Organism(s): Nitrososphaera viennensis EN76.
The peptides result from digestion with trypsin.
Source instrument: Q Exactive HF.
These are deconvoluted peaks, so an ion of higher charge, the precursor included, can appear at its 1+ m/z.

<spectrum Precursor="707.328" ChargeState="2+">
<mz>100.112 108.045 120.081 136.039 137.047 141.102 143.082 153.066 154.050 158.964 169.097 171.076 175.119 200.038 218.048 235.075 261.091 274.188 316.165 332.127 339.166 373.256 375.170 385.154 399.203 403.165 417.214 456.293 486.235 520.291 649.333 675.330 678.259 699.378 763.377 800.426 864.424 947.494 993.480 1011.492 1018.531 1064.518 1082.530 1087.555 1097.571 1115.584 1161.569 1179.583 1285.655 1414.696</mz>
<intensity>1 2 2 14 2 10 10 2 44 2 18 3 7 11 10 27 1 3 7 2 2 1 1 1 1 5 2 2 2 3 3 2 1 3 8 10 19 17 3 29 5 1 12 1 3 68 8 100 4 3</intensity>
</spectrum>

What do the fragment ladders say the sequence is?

Neutral mass 1412.641 Da (precursor m/z 707.328, 2+).

Starting from water plus a proton (19.018), the y series reads from the C-terminus:
y1 175.119: +156.101 = R
y2 274.188: +99.069 = V
y3 373.256: +99.068 = V
y4 520.291: +147.035 = M(+15.99)
y5 649.333: +129.042 = E
y6 763.377: +114.044 = N
y7 864.424: +101.047 = T
y8 1011.492: +147.068 = F
y9 1082.530: +71.038 = A
y10 1179.583: +97.053 = P
How far from the last y ion to MH+? 234.07 = a gap, perhaps C + M, or M(+15.99) + S

b ladder, starting at 1.007 for a proton, read from the N-terminus:
b2 235.075: +234.068 = a gap, perhaps C + M, or M(+15.99) + S
b3 332.127: +97.052 = P
b4 403.165: +71.038 = A

These singly charged ions give only part of the sequence: [234.068]PAFTNEM(ox)VVR.

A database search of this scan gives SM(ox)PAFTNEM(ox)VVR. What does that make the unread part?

234.068 Da is SM(ox), whose residues add up to 234.067.
Whole peptide: calculated 1412.643 Da, measured 1412.641.

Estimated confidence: 99%
Matched peaks: immonium F (120.08); internal PA-CO (141.10); internal PA (169.10); b2-CH4SO+ (171.08); y1+ (175.12); b2+ (235.08); y2+ (274.19); internal PAF (316.17); b3+ (332.13); b4-CH4SO+ (339.17); y3+ (373.26); a4+ (375.17); b4-H2O+ (385.15); b4+ (403.17); internal PAFT (417.21); y4-CH4SO+ (456.29); b5-CH4SO+ (486.24); y4+ (520.29); y5+ (649.33); parent-CH4SO++ (675.33); y6-CH4SO+ (699.38); y6+ (763.38); y7-CH4SO+ (800.43); y7+ (864.42); y8-CH4SO+ (947.49); y8-H2O+ (993.48); y8+ (1011.49); y9-CH4SO+ (1018.53); y9-H2O+ (1064.52); y9+ (1082.53); y10-CH4SO+ (1115.58); y10-H2O+ (1161.57); y10+ (1179.58)